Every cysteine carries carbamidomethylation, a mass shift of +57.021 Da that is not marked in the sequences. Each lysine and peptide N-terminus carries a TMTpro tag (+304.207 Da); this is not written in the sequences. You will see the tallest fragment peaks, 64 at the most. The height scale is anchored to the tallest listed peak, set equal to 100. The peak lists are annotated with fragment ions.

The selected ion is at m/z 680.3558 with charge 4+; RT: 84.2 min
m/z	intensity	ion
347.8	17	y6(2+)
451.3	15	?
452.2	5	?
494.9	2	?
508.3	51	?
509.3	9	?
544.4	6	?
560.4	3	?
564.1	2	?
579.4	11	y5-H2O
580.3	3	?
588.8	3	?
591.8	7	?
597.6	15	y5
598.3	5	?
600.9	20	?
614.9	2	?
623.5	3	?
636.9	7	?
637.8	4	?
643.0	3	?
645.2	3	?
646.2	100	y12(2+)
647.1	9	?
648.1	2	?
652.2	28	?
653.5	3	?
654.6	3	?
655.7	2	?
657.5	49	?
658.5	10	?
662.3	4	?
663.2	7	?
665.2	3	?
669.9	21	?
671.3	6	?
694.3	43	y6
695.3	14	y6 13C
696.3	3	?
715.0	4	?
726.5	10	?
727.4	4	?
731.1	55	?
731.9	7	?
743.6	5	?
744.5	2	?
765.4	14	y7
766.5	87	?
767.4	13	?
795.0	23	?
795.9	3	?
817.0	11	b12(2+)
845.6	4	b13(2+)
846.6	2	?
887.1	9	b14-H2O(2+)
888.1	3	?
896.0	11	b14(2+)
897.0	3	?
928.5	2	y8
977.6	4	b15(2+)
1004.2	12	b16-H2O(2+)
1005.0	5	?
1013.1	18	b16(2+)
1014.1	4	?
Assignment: LNDGHFMPVLGFGTYAPPEVPR - 99%
PTMs: only the fixed ones
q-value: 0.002

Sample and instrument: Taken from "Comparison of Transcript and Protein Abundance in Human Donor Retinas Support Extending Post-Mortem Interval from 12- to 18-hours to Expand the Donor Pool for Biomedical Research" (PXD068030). The material is from Homo sapiens. The sample: material: retina (macular punch inferior to fovea); mixed in multiplex: post-mortem interval 12 h and 18 h, 7 donors; fraction: high pH fraction 31% acetonitrile. Enzymatic digestion was performed using trypsin. Spectra were acquired by CID fragmentation; the instrument was Orbitrap Eclipse. Fragment tolerance: 0.5 m/z.